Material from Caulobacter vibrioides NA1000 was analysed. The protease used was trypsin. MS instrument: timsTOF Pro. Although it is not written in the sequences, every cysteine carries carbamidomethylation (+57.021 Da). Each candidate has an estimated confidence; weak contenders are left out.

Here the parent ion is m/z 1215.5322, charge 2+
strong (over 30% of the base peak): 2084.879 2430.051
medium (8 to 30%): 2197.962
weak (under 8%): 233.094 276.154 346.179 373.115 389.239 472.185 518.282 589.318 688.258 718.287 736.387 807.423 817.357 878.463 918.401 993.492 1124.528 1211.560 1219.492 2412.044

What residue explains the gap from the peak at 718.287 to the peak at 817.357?
The gap amounts to 99.070; the matching residue is valine (V) at residue mass 99.068.

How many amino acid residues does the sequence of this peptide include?
Length: 22 residues.

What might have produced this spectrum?
TMIPCDVTDDASMDAAFAEIEK [0.99]

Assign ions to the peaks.
276.154 y(2), 389.239 y(3), 518.282 y(4), 589.318 y(5), 736.387 y(6), 807.423 y(7), 878.463 y(8), 993.492 y(9), 1124.528 y(10), 1211.560 y(11), 2084.879 y(19), 2197.962 y(20), 233.094 b(2), 346.179 b(3), 718.287 b(6), 817.357 b(7), 918.401 b(8), 1219.492 b(11), 2430.051 precursor, 373.115 int. PCD, 472.185 int. PCDV, 688.258 int. PCDVTD

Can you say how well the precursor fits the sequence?
The m/z calculates to 1215.5291, so the error is +2.5 ppm.

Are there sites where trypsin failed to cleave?
No missed sites.

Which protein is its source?
Enoyl-[acyl-carrier-protein] reductase [NADH] (fabI, A0A0H3CEH0), residues 68 to 89.

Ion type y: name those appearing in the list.
y2, y3, y4, y5, y6, y7, y8, y9, y10, y11, y19 and y20.